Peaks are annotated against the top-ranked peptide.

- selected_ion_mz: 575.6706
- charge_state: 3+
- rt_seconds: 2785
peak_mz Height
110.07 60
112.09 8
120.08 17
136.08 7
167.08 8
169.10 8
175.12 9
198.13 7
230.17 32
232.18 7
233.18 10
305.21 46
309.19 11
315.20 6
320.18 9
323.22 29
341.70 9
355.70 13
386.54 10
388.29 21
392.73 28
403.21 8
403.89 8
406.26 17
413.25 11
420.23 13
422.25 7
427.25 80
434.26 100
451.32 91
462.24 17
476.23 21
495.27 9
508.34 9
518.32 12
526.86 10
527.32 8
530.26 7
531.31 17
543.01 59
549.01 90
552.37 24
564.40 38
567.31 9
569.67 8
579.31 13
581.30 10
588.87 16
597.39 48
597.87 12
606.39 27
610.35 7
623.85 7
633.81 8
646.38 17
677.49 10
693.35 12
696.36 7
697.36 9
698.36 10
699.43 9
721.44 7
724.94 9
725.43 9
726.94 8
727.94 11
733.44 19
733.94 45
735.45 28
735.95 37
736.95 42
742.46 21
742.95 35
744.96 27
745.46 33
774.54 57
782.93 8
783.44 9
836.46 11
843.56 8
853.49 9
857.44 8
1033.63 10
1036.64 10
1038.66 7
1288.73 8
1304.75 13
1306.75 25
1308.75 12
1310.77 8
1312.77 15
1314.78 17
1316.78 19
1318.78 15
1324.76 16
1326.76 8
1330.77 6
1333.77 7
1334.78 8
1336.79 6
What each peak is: [(434.26, "b1"), (451.32, "y1"), (427.25, "b5-H3PO4++"), (543.01, "precursor-H3PO4+++"), (774.54, "y4"), (597.39, "y8-H3PO4++"), (305.21, "cleaved tag"), (564.40, "y2"), (392.73, "b4++"), (476.23, "b5++"), (531.31, "b2"), (646.38, "y8++"), (406.26, "a1"), (677.49, "y3"), (581.30, "b7++"), (853.49, "b5-H3PO4"), (569.67, "precursor-H2O+++"), (112.09, "R-NH3 immonium"), (843.56, "y5-H3PO4"), (610.35, "b3-H2O")]
Suggested sequence: [TMTpro]-EPPRS[Phospho]PLLK[TMTpro]
Confidence: 0.99
Alternatives: nothing close
Modified residues: a TMTpro tag on the N-terminus, phosphorylation on S5 and a TMTpro tag on K9
Elemental formula: C63[13C]14H132N15[15N]4O22P
Calculated mass: 1723.9883 Da
Share of listed intensity explained: 36%
Backbone bonds with an ion: 7 of 8
Precursor neutral mass: 1723.990 Da
Order taken from the database: P3-R4

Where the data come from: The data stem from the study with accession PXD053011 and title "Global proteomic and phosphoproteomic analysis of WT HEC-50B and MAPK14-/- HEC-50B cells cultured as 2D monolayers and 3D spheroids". Species: Homo sapiens. CSK lysis, reduction/alkylation, LysC/trypsin digestion, TMTpro 16plex labelling, pooling, high pH reversed-phase fractionation, Fe-NTA phosphopeptide enrichment; nanoLC on Aurora C18, 100 min gradient, Orbitrap Exploris 480 turboTMTpro, HCD. Conditions of this sample: strain: HEC-50B; material: cells; time: 12 days culture; extract: phosphopeptides (Fe-NTA enrichment); mixed conditions: wild type and MAPK14 knockout, 2D monolayer and 3D spheroid; fraction: 3. Proteolysis was carried out with trypsin. Precursors were fragmented using HCD; instrument: Orbitrap Exploris 480.